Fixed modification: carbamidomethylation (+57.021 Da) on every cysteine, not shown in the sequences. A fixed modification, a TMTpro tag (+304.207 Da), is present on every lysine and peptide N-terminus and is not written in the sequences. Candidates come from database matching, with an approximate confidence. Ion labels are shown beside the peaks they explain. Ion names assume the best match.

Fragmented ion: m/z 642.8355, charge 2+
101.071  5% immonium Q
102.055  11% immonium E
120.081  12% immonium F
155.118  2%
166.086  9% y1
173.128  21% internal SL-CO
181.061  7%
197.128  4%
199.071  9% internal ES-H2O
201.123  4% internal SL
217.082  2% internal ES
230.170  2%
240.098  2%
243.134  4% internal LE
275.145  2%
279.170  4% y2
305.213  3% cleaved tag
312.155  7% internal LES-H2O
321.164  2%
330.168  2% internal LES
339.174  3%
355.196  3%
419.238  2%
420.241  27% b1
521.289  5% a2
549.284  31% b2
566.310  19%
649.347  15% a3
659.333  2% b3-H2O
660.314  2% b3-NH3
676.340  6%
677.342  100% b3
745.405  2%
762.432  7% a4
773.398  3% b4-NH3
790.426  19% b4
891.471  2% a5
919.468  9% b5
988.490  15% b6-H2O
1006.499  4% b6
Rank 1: DEQLESLF
ID confidence: confident, 99%
Could also be: none
Modified residues: only the fixed ones
Molecular formula: C51[13C]7H90N10[15N]2O20
Intensity explained: 86%
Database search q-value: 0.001
Source protein: Eukaryotic translation initiation factor 2 subunit 1 (EIF2S1, P05198)
Residues: 124-131
Measured neutral mass: 1283.656 Da
Cleavage: one end was not made by the enzyme
Order taken from the database: none

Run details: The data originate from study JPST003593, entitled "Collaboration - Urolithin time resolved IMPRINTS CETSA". Organism(s): Homo sapiens. HEK293 cells treated, heat-challenged (IMPRINTS-CETSA), soluble proteins digested, TMT16-labelled, pooled and fractionated offline; fractions analysed by LC-MS/MS on a Q Exactive. Conditions of this sample: strain: HEK293; material: cells; fraction: 2. Enzyme used for proteolysis: trypsin. Instrument: Q Exactive, HCD.